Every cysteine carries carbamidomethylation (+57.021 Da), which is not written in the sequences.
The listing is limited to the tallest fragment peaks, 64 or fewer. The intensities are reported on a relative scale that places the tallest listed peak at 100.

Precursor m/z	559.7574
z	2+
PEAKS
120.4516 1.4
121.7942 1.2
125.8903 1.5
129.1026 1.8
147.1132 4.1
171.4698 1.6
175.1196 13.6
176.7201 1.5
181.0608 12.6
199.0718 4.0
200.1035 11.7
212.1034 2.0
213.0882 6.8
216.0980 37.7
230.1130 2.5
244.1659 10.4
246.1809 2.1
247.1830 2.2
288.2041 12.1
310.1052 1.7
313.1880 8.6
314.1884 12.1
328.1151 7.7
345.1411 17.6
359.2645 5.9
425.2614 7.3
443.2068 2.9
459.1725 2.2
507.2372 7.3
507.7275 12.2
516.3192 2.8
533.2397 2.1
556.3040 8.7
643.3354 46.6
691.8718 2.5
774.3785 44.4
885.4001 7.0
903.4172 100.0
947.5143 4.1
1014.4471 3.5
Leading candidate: SQEMSMHLR [firm, 99%]
Mods: none | Error: -0.5 ppm | Explained intensity: 76% | Bonds covered: 7 of 8 | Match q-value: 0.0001 | Protein match: Putative exosome complex component RRP41 (LOC113506358, A0A7E5WW03) | Protein positions: 94-102 | Protein's organism: Trichoplusia ni | Order taken from the database: S1-Q2
Identified fragments:
| m/z | ion |
|---|---|
| 175.1196 | y1 |
| 199.0718 | b2-NH3 |
| 216.0980 | b2 |
| 288.2041 | y2 |
| 328.1151 | b3-NH3 |
| 345.1411 | b3 |
| 425.2614 | y3 |
| 443.2068 | y7-H2O 2+ |
| 507.2372 | y8-H2O 2+ |
| 507.7275 | y8-NH3 2+ |
| 556.3040 | y4 |
| 643.3354 | y5 |
| 774.3785 | y6 |
| 885.4001 | y7-H2O |
| 903.4172 | y7 |
| 1014.4471 | y8-NH3 |

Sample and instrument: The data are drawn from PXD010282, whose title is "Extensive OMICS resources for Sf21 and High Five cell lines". The study's record names Spodoptera frugiperda and Trichoplusia ni. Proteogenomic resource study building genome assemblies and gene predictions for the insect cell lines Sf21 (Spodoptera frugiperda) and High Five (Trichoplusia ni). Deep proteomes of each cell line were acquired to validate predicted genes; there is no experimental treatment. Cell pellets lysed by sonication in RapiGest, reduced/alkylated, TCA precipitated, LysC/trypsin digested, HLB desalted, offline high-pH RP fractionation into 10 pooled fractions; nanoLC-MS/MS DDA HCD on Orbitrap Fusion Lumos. The sample: strain: High Five; material: cells; extract: tryptic peptides, high pH reversed-phase prefractionated; method: MaxQuant Andromeda peak list, HCD FTMS. Proteolysis was carried out with trypsin. Charge deconvolution was applied to those fragments whose charge was readable.